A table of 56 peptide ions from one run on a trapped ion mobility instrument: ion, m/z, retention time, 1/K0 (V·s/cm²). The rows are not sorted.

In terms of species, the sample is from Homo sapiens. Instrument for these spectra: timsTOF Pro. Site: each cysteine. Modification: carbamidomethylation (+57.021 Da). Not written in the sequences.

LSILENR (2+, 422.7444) RT 38.9 min; 1/K0 = 0.790
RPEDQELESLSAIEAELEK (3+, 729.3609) RT 81.1 min; 1/K0 = 0.868
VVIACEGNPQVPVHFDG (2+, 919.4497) RT 63.2 min; 1/K0 = 1.117
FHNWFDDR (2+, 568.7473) RT 44.8 min; 1/K0 = 0.902
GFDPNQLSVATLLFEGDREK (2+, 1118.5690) RT 89.5 min; 1/K0 = 1.238
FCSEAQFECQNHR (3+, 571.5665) RT 28.7 min; 1/K0 = 0.856
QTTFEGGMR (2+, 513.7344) RT 26.3 min; 1/K0 = 0.825
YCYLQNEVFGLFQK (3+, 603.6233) RT 88.4 min; 1/K0 = 0.862
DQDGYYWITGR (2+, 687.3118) RT 62.2 min; 1/K0 = 0.966
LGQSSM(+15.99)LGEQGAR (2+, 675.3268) RT 24.6 min; 1/K0 = 0.944
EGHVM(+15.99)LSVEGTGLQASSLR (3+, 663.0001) RT 69.3 min; 1/K0 = 0.867
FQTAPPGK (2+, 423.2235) RT 21.5 min; 1/K0 = 0.767
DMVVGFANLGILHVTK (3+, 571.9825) RT 85.8 min; 1/K0 = 0.864
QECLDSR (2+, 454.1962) RT 8.1 min; 1/K0 = 0.806
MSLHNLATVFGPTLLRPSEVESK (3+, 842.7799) RT 78.6 min; 1/K0 = 1.007
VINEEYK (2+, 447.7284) RT 20.1 min; 1/K0 = 0.811
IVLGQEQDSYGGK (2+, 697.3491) RT 36.4 min; 1/K0 = 0.967
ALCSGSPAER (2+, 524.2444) RT 18.4 min; 1/K0 = 0.842
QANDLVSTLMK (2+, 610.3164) RT 60.3 min; 1/K0 = 0.917
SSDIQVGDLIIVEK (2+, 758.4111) RT 73.4 min; 1/K0 = 1.023
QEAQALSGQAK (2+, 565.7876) RT 17.0 min; 1/K0 = 0.876
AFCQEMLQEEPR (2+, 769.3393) RT 48.4 min; 1/K0 = 1.012
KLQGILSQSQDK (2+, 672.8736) RT 28.7 min; 1/K0 = 0.972
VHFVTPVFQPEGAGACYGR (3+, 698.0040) RT 60.1 min; 1/K0 = 0.880
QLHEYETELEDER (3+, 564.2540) RT 38.1 min; 1/K0 = 0.816
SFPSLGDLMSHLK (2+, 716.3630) RT 84.3 min; 1/K0 = 1.058
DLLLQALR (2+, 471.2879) RT 69.5 min; 1/K0 = 0.842
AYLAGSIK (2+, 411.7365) RT 31.8 min; 1/K0 = 0.770
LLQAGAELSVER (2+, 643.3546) RT 40.5 min; 1/K0 = 0.976
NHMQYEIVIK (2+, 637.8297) RT 41.3 min; 1/K0 = 0.965
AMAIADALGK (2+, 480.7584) RT 47.9 min; 1/K0 = 0.826
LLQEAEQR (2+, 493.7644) RT 23.2 min; 1/K0 = 0.842
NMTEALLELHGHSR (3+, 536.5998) RT 43.9 min; 1/K0 = 0.820
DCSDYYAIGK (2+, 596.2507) RT 39.5 min; 1/K0 = 0.908
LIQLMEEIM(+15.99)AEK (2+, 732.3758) RT 71.5 min; 1/K0 = 1.002
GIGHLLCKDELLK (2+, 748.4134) RT 46.8 min; 1/K0 = 1.057
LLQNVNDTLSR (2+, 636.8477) RT 43.1 min; 1/K0 = 0.940
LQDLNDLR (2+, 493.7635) RT 39.4 min; 1/K0 = 0.852
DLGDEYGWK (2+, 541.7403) RT 50.2 min; 1/K0 = 0.841
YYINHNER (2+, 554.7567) RT 15.2 min; 1/K0 = 0.876
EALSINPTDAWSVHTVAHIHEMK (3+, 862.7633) RT 60.8 min; 1/K0 = 0.990
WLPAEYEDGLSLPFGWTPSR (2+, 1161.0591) RT 100.7 min; 1/K0 = 1.237
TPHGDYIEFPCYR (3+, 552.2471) RT 52.1 min; 1/K0 = 0.826
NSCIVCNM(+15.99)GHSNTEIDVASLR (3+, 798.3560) RT 49.0 min; 1/K0 = 1.022
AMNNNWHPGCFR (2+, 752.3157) RT 36.6 min; 1/K0 = 1.021
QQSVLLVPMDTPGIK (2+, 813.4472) RT 72.8 min; 1/K0 = 1.074
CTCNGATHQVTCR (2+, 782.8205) RT 12.4 min; 1/K0 = 1.032
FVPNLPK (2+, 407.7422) RT 42.1 min; 1/K0 = 0.763
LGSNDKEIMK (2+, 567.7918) RT 20.7 min; 1/K0 = 0.884
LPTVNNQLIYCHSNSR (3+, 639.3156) RT 45.5 min; 1/K0 = 0.900
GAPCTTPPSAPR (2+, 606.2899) RT 26.6 min; 1/K0 = 0.926
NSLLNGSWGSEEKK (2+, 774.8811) RT 39.5 min; 1/K0 = 1.031
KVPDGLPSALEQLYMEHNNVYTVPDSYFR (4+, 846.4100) RT 90.3 min; 1/K0 = 0.908
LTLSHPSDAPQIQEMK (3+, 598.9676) RT 46.2 min; 1/K0 = 0.814
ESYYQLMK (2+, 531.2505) RT 44.3 min; 1/K0 = 0.882
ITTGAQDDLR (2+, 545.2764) RT 26.7 min; 1/K0 = 0.882